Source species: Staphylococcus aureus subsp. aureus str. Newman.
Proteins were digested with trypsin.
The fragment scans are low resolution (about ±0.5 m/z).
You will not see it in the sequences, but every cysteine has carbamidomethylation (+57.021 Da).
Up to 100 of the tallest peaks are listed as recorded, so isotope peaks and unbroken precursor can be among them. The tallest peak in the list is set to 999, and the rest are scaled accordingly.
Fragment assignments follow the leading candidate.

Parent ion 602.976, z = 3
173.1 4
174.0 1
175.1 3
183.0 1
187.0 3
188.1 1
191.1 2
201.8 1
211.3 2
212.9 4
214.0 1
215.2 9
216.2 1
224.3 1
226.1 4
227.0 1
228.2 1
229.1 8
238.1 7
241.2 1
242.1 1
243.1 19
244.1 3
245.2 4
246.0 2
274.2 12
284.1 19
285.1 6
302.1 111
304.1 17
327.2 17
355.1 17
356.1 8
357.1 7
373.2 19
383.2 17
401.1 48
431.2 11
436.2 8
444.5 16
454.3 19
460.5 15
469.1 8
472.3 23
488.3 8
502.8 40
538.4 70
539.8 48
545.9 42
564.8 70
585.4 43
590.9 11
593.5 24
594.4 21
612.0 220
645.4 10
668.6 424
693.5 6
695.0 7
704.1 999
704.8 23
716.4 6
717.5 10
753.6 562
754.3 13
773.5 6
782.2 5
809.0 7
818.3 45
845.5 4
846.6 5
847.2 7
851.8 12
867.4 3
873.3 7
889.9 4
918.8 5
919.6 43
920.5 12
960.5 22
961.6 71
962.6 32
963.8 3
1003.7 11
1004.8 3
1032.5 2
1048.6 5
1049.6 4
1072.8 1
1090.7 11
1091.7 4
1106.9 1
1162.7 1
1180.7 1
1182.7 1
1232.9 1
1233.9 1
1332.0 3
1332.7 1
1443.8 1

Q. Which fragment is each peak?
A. 919.6 y7; 538.4 y8^2 +R; 612.0 y9^2 +F; 668.6 y10^2 +L; 704.1 y11^2 +A; 753.6 y12^2 +V; 502.8 y12^3; 818.3 y13^2 +E; 545.9 y13^3; 564.8 y14^3 +G; 302.1 b3 +DGE; 401.1 b4 +V; 472.3 b5 +A; 585.4 b6 +L; 920.5 y7 13C

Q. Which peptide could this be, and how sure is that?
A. DGEVALFRPEENFKR
Est. probability: 99%
Other contenders: none close

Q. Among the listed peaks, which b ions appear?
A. b3, b4, b5 and b6.

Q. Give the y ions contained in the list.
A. y7, y8, y9, y10, y11, y12, y13 and y14.